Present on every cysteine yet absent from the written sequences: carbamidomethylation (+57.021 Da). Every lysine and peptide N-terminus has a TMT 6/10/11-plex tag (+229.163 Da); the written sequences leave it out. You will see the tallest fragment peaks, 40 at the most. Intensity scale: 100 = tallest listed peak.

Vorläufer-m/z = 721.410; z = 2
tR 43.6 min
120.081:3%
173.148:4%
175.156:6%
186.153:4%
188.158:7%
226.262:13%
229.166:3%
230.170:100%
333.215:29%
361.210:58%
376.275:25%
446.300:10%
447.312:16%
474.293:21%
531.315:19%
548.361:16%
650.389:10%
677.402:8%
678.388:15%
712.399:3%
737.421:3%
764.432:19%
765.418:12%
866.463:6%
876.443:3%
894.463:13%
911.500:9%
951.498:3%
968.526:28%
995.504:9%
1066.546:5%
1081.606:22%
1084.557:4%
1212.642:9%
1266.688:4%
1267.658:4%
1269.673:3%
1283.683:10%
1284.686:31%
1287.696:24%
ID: MIGFSETAK, probability 99%
Chemical formula: C59[13C]8H110N12[15N]2O18S; Calculated mass: 1440.8052 Da; Share of listed intensity explained: 79%; Cleavages seen: 8 of 8; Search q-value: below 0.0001; Protein match: Vesicle-fusing ATPase (NSF, P46459); Location: 573-581; Precursor neutral mass: 1440.805 Da
Peak annotations:
120.081 imm(F)
230.170 intact tag
333.215 a1
361.210 b1
376.275 y1
446.300 a2
447.312 y2
474.293 b2
531.315 b3
548.361 y3
650.389 a4
677.402 y4
678.388 b4
712.399 precursor-H2O(2+)
737.421 a5
764.432 y5
765.418 b5
866.463 a6
876.443 b6-H2O
894.463 b6
911.500 y6
951.498 y7-NH3
968.526 y7
995.504 b7
1066.546 b8
1081.606 y8

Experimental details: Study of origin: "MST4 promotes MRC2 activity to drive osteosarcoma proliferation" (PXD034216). Material from Homo sapiens was analysed. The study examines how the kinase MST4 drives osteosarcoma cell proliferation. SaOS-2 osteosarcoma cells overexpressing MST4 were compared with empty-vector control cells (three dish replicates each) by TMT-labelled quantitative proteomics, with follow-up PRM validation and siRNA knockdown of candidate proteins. Sample details: strain: SaOS-2; material: osteosarcoma cells; tmt mix: MST4 overexpression and empty vector control, three replicates each. enzyme=trypsin. MS instrument: Orbitrap Fusion | fragmentation: HCD.